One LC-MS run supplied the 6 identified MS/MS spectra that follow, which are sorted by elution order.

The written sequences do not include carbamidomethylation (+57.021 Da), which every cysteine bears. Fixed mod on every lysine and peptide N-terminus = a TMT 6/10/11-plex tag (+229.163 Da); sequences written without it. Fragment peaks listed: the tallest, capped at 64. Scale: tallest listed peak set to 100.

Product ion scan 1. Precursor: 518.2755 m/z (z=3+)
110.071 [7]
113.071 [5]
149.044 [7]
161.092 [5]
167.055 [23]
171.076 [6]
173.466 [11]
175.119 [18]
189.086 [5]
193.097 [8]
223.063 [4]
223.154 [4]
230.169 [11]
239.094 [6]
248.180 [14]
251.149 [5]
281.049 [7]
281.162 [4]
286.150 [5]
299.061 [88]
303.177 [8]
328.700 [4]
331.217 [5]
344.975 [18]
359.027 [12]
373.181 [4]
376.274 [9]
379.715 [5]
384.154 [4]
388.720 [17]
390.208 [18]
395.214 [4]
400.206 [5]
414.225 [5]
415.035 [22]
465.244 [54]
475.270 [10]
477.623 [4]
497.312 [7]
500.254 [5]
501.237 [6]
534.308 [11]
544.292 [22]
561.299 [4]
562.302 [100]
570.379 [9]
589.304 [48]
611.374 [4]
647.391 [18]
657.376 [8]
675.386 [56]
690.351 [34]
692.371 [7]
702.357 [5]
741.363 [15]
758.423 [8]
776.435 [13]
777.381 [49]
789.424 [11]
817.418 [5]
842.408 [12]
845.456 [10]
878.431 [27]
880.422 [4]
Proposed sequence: TSGSITSTAQSQR
Match confidence: 99%
Close rivals: none found
Chemical formula: C59[13C]4H110N19[15N]O25
Matched intensity: 54%
Bond coverage: 10 of 12
Measured neutral mass: 1551.805 Da
Residues the ladder does not order: S2-G3, A9-Q10
Fragment matches: TS-CO internal at 161.092 | TS-H2O internal at 171.076 | y1+ at 175.119 | TS internal at 189.086 | intact tag at 230.169 | y2-NH3+ at 286.150 | y2+ at 303.177 | b1+ at 331.217 | y3-NH3+ at 373.181 | y3+ at 390.208 | b3+ at 475.270 | y4-H2O+ at 500.254 | y4-NH3+ at 501.237 | a4+ at 534.308 | b4-H2O+ at 544.292 | b4+ at 562.302 | y5+ at 589.304 | a5+ at 647.391 | b5-H2O+ at 657.376 | b5+ at 675.386 | y6+ at 690.351 | b6-H2O+ at 758.423 | b6+ at 776.435 | y7+ at 777.381 | b7-H2O+ at 845.456 | y8+ at 878.431

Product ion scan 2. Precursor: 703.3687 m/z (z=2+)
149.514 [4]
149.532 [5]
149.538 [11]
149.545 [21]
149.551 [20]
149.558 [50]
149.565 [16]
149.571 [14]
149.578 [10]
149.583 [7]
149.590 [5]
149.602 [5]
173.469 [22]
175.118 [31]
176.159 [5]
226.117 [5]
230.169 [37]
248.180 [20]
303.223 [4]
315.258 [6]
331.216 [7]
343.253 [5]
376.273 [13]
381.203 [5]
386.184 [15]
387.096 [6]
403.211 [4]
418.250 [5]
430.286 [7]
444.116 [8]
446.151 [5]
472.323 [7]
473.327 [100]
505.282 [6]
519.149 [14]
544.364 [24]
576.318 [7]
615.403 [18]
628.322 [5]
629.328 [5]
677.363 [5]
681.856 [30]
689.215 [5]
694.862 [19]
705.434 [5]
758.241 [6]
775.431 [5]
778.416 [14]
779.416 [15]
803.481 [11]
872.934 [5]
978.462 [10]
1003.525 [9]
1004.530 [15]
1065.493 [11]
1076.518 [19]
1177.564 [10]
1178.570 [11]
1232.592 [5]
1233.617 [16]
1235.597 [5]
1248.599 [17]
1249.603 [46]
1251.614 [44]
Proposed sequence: TSSATTPQPMR
Match confidence: 90%
Close rivals: none found
Chemical formula: C55[13C]4H101N16[15N]O20S
Matched intensity: 19%
Bond coverage: 8 of 10
Measured neutral mass: 1404.723 Da
Residues the ladder does not order: P7-Q8, P9-M10
Fragment matches: y1+ at 175.118 | intact tag at 230.169 | a1+ at 303.223 | b1+ at 331.216 | y3-NH3+ at 386.184 | y3+ at 403.211 | b2+ at 418.250 | b3+ at 505.282 | b4+ at 576.318 | y5+ at 628.322 | b5+ at 677.363 | precursor-NH3++ at 694.862 | b6+ at 778.416 | b8+ at 1003.525

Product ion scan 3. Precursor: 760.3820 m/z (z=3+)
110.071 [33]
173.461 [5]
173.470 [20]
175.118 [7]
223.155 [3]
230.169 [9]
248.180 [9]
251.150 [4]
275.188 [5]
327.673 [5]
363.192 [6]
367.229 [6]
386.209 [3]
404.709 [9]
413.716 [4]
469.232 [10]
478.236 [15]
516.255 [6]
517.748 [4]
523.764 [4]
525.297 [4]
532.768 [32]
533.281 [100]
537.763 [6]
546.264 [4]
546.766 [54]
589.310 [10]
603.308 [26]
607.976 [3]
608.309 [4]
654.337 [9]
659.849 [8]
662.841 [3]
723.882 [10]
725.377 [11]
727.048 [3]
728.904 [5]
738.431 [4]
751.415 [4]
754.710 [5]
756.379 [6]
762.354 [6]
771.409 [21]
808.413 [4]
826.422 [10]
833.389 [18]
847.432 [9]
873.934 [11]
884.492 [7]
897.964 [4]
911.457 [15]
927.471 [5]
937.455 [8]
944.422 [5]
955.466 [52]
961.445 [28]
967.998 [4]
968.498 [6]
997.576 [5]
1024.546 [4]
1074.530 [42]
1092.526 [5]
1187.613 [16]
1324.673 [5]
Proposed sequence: GTHEATEHLLQANDPNFR
Match confidence: 99%
Close rivals: none found
Chemical formula: C95[13C]4H152N29[15N]O32
Matched intensity: 72%
Bond coverage: 12 of 17
Measured neutral mass: 2278.124 Da
Residues the ladder does not order: G1-H3, N13-D14, P15-F17
Fragment matches: imm(H) at 110.071 | y1+ at 175.118 | HL-CO internal at 223.155 | intact tag at 230.169 | HL internal at 251.150 | b4++ at 327.673 | b5++ at 363.192 | b6-H2O++ at 404.709 | b6++ at 413.716 | b7-H2O++ at 469.232 | b7++ at 478.236 | y4-NH3+ at 516.255 | b3+ at 525.297 | y4+ at 533.281 | b8++ at 546.766 | b9++ at 603.308 | b4+ at 654.337 | b10++ at 659.849 | y11++ at 662.841 | b11++ at 723.882 | b5+ at 725.377 | precursor-NH3+++ at 754.710 | y6+ at 762.354 | b6-H2O+ at 808.413 | b6+ at 826.422 | y7+ at 833.389 | b14++ at 873.934 | a7+ at 927.471 | b7-H2O+ at 937.455 | y8-NH3+ at 944.422 | b7+ at 955.466 | y8+ at 961.445 | y9+ at 1074.530 | b8+ at 1092.526 | y10+ at 1187.613 | y11+ at 1324.673

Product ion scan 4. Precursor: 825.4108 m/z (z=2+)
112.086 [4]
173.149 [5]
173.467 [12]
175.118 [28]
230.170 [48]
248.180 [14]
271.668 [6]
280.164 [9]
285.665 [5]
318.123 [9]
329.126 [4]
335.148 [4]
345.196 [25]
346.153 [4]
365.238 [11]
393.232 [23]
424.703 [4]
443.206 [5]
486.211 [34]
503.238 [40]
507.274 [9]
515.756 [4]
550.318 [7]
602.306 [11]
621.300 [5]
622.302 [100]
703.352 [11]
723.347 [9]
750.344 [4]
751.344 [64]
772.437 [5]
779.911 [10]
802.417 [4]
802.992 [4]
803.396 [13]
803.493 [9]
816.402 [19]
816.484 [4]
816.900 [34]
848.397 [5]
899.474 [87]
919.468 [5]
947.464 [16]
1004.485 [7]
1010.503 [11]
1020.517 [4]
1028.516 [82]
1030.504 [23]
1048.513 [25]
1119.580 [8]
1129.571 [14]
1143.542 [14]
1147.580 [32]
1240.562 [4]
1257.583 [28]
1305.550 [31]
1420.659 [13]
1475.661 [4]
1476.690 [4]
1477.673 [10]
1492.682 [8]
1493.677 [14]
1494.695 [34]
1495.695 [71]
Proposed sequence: YNDEPVTVPACR
Match confidence: 99%
Close rivals: none found
Chemical formula: C68[13C]4H113N18[15N]O23S
Matched intensity: 70%
Bond coverage: 10 of 11
Measured neutral mass: 1648.807 Da
Residues the ladder does not order: P9-A10
Fragment matches: imm(R-NH3) at 112.086 | y1+ at 175.118 | intact tag at 230.170 | y2-NH3+ at 318.123 | PAC internal at 329.126 | y2+ at 335.148 | a1+ at 365.238 | b1+ at 393.232 | y4-NH3+ at 486.211 | y4+ at 503.238 | b2+ at 507.274 | y5+ at 602.306 | b3+ at 622.302 | y6+ at 703.352 | a4+ at 723.347 | b4+ at 751.344 | y7+ at 802.417 | precursor-H2O++ at 816.402 | precursor-NH3++ at 816.900 | b5+ at 848.397 | y8+ at 899.474 | a6+ at 919.468 | b6+ at 947.464 | y9-H2O+ at 1010.503 | a7+ at 1020.517 | y9+ at 1028.516 | b7-H2O+ at 1030.504 | b7+ at 1048.513 | a8+ at 1119.580 | b8-H2O+ at 1129.571 | y10+ at 1143.542 | b8+ at 1147.580 | y11-NH3+ at 1240.562 | y11+ at 1257.583

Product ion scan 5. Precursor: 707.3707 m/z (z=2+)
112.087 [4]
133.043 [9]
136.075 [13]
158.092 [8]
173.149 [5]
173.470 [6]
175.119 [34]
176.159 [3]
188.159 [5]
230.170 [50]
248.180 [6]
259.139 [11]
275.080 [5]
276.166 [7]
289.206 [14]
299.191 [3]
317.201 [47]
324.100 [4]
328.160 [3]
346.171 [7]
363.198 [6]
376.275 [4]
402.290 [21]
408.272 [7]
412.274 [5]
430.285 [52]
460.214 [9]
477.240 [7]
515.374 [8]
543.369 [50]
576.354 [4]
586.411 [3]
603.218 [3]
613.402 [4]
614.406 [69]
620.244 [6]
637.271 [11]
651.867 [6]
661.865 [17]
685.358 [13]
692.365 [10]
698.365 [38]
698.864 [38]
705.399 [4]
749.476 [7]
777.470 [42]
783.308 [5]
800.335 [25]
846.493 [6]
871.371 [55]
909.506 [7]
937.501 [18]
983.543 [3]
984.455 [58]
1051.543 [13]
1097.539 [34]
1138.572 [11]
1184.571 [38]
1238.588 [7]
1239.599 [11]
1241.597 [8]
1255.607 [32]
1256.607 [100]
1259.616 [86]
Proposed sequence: SIIAYCNSTR
Match confidence: 99%
Close rivals: none found
Chemical formula: C57[13C]4H101N16[15N]O19S
Matched intensity: 67%
Bond coverage: 9 of 9
Measured neutral mass: 1412.727 Da
Residues the ladder does not order: none
Fragment matches: imm(R-NH3) at 112.087 | imm(C(cam)) at 133.043 | imm(Y) at 136.075 | y1-NH3+ at 158.092 | y1+ at 175.119 | intact tag at 230.170 | y2-NH3+ at 259.139 | CN internal at 275.080 | y2+ at 276.166 | a1+ at 289.206 | b1+ at 317.201 | YC internal at 324.100 | y3-NH3+ at 346.171 | y3+ at 363.198 | a2+ at 402.290 | b2-H2O+ at 412.274 | b2+ at 430.285 | y4-NH3+ at 460.214 | y4+ at 477.240 | a3+ at 515.374 | b3+ at 543.369 | a4+ at 586.411 | b4+ at 614.406 | y5-NH3+ at 620.244 | y5+ at 637.271 | precursor-H2O++ at 698.365 | precursor-NH3++ at 698.864 | a5+ at 749.476 | b5+ at 777.470 | y6-NH3+ at 783.308 | y6+ at 800.335 | y7+ at 871.371 | a6+ at 909.506 | b6+ at 937.501 | y8+ at 984.455 | b7+ at 1051.543 | y9+ at 1097.539 | b8+ at 1138.572

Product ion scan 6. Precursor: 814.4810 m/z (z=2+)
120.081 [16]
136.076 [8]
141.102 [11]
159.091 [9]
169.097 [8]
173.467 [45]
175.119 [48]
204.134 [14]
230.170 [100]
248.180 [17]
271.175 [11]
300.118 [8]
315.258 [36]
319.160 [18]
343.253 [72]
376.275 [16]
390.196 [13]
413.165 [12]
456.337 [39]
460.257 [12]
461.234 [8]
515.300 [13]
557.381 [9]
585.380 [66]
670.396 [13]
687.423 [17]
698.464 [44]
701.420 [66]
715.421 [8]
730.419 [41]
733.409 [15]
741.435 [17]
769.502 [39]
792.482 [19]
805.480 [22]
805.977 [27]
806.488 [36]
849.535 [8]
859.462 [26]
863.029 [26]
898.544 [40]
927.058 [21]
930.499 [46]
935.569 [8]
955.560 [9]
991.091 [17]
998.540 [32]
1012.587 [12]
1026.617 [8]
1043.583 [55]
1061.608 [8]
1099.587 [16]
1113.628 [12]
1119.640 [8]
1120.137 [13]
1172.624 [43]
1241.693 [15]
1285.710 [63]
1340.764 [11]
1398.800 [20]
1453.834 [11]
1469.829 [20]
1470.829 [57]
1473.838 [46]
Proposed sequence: LLELAEGGTQVLR
Match confidence: 99%
Close rivals: none found
Chemical formula: C69[13C]4H127N18[15N]O22
Matched intensity: 55%
Bond coverage: 12 of 12
Measured neutral mass: 1626.947 Da
Residues the ladder does not order: none
Fragment matches: y1+ at 175.119 | intact tag at 230.170 | y2-NH3+ at 271.175 | a1+ at 315.258 | b1+ at 343.253 | b2+ at 456.337 | a3+ at 557.381 | b3+ at 585.380 | b4+ at 698.464 | y7+ at 730.419 | b5+ at 769.502 | precursor-H2O++ at 805.480 | precursor-H2O++ iso1 at 805.977 | y8+ at 859.462 | b6+ at 898.544 | y9+ at 930.499 | b7+ at 955.560 | b8+ at 1012.587 | y10+ at 1043.583 | b9+ at 1113.628 | y11+ at 1172.624 | b10+ at 1241.693 | y12+ at 1285.710 | b11+ at 1340.764 | b12+ at 1453.834

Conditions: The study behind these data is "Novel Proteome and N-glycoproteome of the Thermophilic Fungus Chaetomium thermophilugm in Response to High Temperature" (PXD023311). Origin (species): Thermochaetoides thermophila. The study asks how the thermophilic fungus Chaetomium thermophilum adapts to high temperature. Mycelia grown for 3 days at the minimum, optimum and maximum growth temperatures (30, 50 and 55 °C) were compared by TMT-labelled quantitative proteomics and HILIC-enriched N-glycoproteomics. Enzyme used for proteolysis: trypsin. These are HCD spectra acquired on Q Exactive Plus.